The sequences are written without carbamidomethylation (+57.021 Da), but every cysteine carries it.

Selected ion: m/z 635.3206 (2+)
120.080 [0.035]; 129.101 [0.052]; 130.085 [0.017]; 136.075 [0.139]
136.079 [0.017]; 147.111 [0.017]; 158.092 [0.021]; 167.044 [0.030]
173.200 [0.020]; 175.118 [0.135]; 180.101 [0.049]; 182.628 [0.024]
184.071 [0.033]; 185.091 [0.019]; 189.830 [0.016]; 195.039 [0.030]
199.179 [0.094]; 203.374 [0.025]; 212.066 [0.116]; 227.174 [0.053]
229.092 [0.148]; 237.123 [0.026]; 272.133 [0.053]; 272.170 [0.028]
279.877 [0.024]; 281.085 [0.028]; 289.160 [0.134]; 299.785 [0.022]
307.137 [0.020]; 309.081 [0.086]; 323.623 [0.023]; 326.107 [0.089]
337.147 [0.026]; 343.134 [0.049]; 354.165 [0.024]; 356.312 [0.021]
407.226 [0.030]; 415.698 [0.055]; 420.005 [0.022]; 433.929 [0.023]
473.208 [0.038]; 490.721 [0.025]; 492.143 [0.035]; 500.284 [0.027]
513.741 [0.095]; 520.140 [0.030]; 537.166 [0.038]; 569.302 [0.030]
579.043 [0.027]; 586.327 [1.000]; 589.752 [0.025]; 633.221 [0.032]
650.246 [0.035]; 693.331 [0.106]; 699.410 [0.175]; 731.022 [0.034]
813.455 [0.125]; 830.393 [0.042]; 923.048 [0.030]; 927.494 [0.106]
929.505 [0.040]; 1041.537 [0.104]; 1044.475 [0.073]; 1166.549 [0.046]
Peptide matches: {"NNNNNLPSINR": "firm, 99%"}
PTMs: none | Calculated monoisotopic mass: 1268.6222 Da | Explained intensity: 56% | Bond coverage: 7 of 10 | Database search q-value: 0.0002 | Protein match: Protein MGA2 (MGA2, P40578) | Residues: 524-534 | Organism: Saccharomyces cerevisiae | Observed mass: 1268.627 Da | Order taken from the database: P7-I9
Interpreted peaks:
158.092	y1-NH3
175.118	y1
185.091	int. PS
212.066	b2-NH3
229.092	b2
272.133	y2-NH3
289.160	y2
326.107	b3-NH3
343.134	b3
407.226	y7^2
569.302	y5-NH3
586.327	y5
699.410	y6
813.455	y7
927.494	y8
1041.537	y9

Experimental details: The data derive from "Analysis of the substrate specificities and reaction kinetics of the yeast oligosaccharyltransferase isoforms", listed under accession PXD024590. Organism of origin: Saccharomyces cerevisiae. The sample: strain: BY4742 derivative; material: purified oligosaccharyltransferase complex; genotype: OST3 complex only (ost6 deletion, OST3 overexpression, OST4-1D4 tag); extract: tryptic peptides, EndoH deglycosylated. Protease for the digest: trypsin. Instrument used: Q Exactive. Fragmentation used: HCD.